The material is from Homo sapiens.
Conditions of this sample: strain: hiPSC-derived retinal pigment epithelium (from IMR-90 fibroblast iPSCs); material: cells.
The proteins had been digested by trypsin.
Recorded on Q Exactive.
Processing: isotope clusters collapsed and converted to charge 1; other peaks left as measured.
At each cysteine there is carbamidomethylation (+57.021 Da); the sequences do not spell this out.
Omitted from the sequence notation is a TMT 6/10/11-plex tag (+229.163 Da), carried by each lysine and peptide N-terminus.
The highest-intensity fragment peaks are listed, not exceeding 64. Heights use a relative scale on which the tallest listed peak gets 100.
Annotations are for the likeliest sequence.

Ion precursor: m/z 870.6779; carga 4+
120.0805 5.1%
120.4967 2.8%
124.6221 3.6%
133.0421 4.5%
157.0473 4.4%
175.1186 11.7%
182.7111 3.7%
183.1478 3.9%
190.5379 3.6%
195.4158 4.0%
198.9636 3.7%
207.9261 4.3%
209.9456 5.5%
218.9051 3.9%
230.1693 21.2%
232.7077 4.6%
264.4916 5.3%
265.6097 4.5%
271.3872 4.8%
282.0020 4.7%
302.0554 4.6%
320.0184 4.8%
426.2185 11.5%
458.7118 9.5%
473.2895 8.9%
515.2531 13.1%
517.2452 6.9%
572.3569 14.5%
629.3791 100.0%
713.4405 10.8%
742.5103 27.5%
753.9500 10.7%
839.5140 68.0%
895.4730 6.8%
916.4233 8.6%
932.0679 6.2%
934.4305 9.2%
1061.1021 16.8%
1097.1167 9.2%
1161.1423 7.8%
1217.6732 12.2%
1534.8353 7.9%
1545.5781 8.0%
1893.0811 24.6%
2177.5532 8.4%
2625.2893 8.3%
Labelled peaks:
- imm(F), 120.0805
- imm(C(cam)), 133.0421
- y1, 175.1186
- cleaved tag, 230.1693
- y3, 426.2185
- b3, 473.2895
- b4, 572.3569
- b5, 629.3791
- b7, 839.5140
Suggested sequence: GVSVGPILSSSASDIFCDNENGPNFLFHNR
Assignment confidence: 60%
Precursor neutral mass: 3478.682 Da